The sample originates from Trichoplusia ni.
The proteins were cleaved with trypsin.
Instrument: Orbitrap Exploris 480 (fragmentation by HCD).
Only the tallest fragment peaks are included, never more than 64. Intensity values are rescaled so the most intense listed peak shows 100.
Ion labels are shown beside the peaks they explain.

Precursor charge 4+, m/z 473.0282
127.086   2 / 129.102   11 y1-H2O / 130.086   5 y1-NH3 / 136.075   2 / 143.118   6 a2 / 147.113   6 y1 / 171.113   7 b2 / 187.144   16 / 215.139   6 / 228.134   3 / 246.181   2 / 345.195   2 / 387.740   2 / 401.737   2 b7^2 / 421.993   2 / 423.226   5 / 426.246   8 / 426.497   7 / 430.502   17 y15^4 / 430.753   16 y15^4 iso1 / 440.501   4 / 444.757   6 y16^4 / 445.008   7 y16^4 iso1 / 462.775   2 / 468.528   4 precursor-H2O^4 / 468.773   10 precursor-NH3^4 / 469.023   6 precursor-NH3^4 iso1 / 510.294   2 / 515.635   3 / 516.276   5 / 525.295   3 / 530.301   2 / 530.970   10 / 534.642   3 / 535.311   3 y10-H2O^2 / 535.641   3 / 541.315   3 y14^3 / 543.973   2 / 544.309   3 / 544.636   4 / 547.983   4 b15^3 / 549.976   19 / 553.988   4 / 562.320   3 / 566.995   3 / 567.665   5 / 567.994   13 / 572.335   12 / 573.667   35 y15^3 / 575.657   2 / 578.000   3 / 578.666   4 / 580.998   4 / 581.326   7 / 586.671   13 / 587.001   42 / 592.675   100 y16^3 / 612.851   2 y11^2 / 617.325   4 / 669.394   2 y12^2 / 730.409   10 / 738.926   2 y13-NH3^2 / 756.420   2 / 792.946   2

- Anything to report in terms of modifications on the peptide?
  No, none to report.

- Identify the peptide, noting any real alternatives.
  LGPQRIHLVRSRGGNTK (prob. 0.99)